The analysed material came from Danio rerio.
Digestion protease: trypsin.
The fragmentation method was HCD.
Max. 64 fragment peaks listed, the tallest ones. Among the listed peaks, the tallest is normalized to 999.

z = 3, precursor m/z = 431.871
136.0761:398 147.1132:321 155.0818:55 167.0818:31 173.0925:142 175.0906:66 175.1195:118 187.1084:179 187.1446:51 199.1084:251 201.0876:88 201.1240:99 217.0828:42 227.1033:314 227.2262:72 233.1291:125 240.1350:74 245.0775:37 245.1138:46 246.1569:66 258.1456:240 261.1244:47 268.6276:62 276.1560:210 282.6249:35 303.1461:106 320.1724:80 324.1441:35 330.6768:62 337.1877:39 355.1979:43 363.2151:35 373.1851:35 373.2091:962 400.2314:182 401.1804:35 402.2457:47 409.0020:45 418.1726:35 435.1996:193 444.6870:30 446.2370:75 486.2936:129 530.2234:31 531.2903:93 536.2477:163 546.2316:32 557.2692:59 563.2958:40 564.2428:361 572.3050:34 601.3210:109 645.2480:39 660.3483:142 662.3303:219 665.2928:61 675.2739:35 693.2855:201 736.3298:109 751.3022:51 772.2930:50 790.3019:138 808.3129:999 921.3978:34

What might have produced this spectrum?
YRDEEDLPEK
Assignment confidence: 99%

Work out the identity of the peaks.
136.08 Y immonium
147.11 y1
187.11 y3++
199.11 PE-CO internal
217.08 DE-CO internal
227.10 PE internal
245.08 DE internal
258.15 y2-H2O
276.16 y2
282.62 b4++
303.15 b2-NH3
320.17 b2
355.20 y3-H2O
373.21 y3
401.18 RDE internal
418.17 b3-NH3
435.20 b3
486.29 y4
530.22 RDEE internal
536.25 a4
546.23 b4-H2O
564.24 b4
601.32 y5
665.29 a5
675.27 b5-H2O
693.29 b5
790.30 b6-H2O
808.31 b6
921.40 b7